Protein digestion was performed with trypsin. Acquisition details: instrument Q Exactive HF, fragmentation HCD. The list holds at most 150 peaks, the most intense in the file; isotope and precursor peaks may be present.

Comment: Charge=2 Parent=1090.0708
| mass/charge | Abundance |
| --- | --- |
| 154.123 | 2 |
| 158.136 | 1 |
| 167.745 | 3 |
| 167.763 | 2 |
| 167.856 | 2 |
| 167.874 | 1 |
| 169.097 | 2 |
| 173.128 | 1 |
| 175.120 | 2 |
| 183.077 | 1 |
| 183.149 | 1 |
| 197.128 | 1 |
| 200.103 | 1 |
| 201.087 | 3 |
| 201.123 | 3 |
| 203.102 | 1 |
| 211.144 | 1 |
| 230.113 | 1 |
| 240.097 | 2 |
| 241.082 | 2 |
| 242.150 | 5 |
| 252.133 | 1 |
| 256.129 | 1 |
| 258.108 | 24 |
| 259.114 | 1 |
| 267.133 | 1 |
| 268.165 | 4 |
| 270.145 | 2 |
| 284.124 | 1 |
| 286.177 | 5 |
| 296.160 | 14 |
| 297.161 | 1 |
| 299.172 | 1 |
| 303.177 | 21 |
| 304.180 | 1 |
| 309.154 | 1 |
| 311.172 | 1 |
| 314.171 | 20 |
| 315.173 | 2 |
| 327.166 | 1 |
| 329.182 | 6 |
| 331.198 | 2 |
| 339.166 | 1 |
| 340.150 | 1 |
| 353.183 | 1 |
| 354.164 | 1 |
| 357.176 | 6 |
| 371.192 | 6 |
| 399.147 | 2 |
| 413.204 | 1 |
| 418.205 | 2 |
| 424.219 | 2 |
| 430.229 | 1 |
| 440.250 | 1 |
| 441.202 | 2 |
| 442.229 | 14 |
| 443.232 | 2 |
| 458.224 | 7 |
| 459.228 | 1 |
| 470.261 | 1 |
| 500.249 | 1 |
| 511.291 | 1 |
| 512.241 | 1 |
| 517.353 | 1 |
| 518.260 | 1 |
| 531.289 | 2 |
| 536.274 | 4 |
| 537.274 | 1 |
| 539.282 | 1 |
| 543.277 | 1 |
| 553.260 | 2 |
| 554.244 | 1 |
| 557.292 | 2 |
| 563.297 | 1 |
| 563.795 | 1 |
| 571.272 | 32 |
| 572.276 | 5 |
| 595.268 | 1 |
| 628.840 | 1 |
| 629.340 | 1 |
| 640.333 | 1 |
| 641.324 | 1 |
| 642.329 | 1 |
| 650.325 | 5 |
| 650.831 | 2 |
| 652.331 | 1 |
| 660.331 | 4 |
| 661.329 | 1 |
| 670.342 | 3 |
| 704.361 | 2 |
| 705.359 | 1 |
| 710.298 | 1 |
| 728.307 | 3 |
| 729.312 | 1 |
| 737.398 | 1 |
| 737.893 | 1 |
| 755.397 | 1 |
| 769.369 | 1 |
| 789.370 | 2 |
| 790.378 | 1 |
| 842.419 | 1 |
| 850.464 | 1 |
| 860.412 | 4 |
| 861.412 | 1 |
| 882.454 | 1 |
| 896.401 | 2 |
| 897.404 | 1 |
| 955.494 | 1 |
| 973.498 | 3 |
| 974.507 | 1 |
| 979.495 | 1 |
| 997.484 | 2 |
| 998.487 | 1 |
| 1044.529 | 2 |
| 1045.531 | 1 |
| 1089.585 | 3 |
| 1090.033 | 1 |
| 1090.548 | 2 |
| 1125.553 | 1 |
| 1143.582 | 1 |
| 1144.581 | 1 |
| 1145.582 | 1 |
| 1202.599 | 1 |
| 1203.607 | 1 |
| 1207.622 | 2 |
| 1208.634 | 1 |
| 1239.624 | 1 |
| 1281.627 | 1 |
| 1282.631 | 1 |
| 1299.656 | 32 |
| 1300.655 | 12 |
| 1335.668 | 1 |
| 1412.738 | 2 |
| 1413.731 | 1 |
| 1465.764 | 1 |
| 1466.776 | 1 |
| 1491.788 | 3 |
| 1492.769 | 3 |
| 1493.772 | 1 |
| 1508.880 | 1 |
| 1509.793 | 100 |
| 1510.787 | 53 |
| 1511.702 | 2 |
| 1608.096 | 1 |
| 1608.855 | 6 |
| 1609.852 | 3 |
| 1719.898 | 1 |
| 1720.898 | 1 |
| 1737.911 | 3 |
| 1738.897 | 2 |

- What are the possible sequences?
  {"[+42.0106]-ASLQEVPLPGTALAEELDQR": "99%"}

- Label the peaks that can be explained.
  175.120 -> y(1) +R, 303.177 -> y(2) +Q, 418.205 -> y(3) +D, 531.289 -> y(4) +L, 660.331 -> y(5) +E, 789.370 -> y(6) +E, 860.412 -> y(7) +A, 973.498 -> y(8) +L, 1044.529 -> y(9) +A, 1145.582 -> y(10) +T, 1202.599 -> y(11) +G, 1299.656 -> y(12) +P, 650.325 -> y(12)²⁺, 1412.738 -> y(13) +L, 1509.793 -> y(14) +P, 755.397 -> y(14)²⁺, 1608.855 -> y(15) +V, 1737.911 -> y(16) +E, 201.087 -> b(2) +[+42.0106]-AS, 314.171 -> b(3) +L, 442.229 -> b(4) +Q, 571.272 -> b(5) +E, 670.342 -> b(6) +V, 955.494 -> y(8)-H2O, 1282.631 -> y(12)-NH3, 641.324 -> y(12)-H2O²⁺, 1491.788 -> y(14)-H2O, 1492.769 -> y(14)-NH3, 1719.898 -> y(16)-H2O, 183.077 -> b(2)-H2O, 296.160 -> b(3)-H2O, 424.219 -> b(4)-H2O, 553.260 -> b(5)-H2O, 554.244 -> b(5)-NH3, 652.331 -> b(6)-H2O, 286.177 -> a(3), 543.277 -> a(5), 173.128 -> int(SL-CO), 183.149 -> int(PL-CO), 197.128 -> int(VP), 201.123 -> int(SL), 211.144 -> int(PL), 230.113 -> int(GTA), 240.097 -> int(QE-H2O), 242.150 -> int(LQ), 256.129 -> int(PGT), 258.108 -> int(QE), 268.165 -> int(LPG), 311.172 -> int(SLQ-H2O), 327.166 -> int(PGTA), 329.182 -> int(SLQ), 339.166 -> int(QEV-H2O), 353.183 -> int(LQE-H2O), 357.176 -> int(QEV), 371.192 -> int(LQE), 440.250 -> int(PGTAL), 458.224 -> int(SLQE), 470.261 -> int(LQEV), 511.291 -> int(PGTALA), 259.114 -> int(QE) M+1, 297.161 -> b(3)-H2O M+1, 304.180 -> y(2) M+1, 315.173 -> b(3) M+1, 443.232 -> b(4) M+1, 459.228 -> int(SLQE) M+1, 572.276 -> b(5) M+1, 650.831 -> y(12)²⁺ M+1, 661.329 -> y(5) M+1, 790.378 -> y(6) M+1, 861.412 -> y(7) M+1, 974.507 -> y(8) M+1, 1045.531 -> y(9) M+1, 1203.607 -> y(11) M+1, 1300.655 -> y(12) M+1, 1413.731 -> y(13) M+1, 1493.772 -> y(14)-NH3 M+1, 1510.787 -> y(14) M+1, 1609.852 -> y(15) M+1, 1720.898 -> y(16)-H2O M+1

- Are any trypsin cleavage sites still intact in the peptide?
  Zero.

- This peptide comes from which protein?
  U6 snRNA-associated Sm-like protein LSm1 (LSM1, A8IVB1), residues 2 to 21.